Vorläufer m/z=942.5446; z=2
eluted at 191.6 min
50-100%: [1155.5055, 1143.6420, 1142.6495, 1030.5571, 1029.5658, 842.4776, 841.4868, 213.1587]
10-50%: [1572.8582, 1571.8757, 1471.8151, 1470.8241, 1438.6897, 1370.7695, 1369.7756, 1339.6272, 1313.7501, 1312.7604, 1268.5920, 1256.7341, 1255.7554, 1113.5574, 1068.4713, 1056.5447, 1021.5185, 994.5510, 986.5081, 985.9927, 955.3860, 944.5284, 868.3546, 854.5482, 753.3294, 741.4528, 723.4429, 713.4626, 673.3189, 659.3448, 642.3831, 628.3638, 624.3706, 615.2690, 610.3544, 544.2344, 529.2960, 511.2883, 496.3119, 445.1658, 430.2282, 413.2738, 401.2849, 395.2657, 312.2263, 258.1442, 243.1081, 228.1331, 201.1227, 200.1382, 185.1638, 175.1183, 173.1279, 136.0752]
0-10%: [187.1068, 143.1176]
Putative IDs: {"VIVTTGGILSTPAASN(deam)LIR": "95%"}
Mods: deamidation on N16 | Elemental formula: C83H146N22O27 | Theoretical neutral mass: 1883.0728 Da | Precursor error: +1.0 ppm | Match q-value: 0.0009
Peak annotations:
m/z 173.1279: int VT-28
m/z 175.1183: y1
m/z 185.1638: a2
m/z 201.1227: int VT
m/z 213.1587: b2
m/z 228.1331: int GGI
m/z 312.2263: b3
m/z 395.2657: b4-18
m/z 401.2849: y3
m/z 413.2738: b4
m/z 496.3119: b5-18
m/z 610.3544: b7-18
m/z 628.3638: b7
m/z 713.4626: a8
m/z 723.4429: b8-18
m/z 741.4528: b8
m/z 842.4776: y8
m/z 854.5482: b9
m/z 1030.5571: y10
m/z 1143.6420: y11
m/z 1256.7341: y12
m/z 1313.7501: y13
m/z 1370.7695: y14
m/z 1471.8151: y15
m/z 1572.8582: y16

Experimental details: Proteins were proteolysed with trypsin. Instrument and fragmentation method: Q Exactive, HCD.